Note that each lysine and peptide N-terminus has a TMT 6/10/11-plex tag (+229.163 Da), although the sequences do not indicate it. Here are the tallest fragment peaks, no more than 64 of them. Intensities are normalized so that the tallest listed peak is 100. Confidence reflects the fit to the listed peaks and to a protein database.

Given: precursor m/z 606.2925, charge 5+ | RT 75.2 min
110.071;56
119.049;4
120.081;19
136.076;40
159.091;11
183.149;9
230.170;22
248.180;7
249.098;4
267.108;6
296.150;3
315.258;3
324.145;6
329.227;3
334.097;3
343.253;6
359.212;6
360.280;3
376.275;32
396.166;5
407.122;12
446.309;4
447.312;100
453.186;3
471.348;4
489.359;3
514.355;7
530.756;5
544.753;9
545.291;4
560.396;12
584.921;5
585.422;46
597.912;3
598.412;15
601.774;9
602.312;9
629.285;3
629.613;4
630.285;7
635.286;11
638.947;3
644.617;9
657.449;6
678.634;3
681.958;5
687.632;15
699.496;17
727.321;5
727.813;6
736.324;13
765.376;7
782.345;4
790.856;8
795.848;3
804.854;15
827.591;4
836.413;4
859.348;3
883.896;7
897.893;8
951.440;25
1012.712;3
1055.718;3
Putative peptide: EWGYADHNGPDHWHEFYPIAK
Assignment confidence: 99%
Could also be: none in contention
Modified residues: only the fixed ones; Molecular formula: C137[13C]8H193N33[15N]2O37; Error: -8.1 ppm; Share of listed intensity explained: 69%; Bonds covered: 18 of 20; Observed mass: 3026.426 Da
What each peak is:
110.071: imm H
120.081: imm F
136.076: imm Y
159.091: imm W
230.170: cleaved tag
249.098: internal HE-H2O
267.108: internal HE
296.150: internal HW-CO
324.145: internal HW
329.227: y4^2
359.212: b1
376.275: y1
447.312: y2
453.186: internal WHE
544.753: b7^2
545.291: b2
560.396: y3
601.774: b8^2
602.312: b3
630.285: b9^2
644.617: b14^3
657.449: y4
687.632: b15^3
727.321: b11-H2O^2
727.813: b11-NH3^2
736.324: b11^2
765.376: b4
795.848: b12-H2O^2
804.854: b12^2
836.413: b5
897.893: b13^2
951.440: b6

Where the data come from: Organism(s): Equus caballus. Recorded for this sample: strain: Thoroughbred; material: gluteus medius muscle; mixed groups: 5 RER-susceptible and 5 control horses in one TMT11 multiplex. Proteins were cut into peptides with trypsin. Acquisition was done on Q Exactive HF.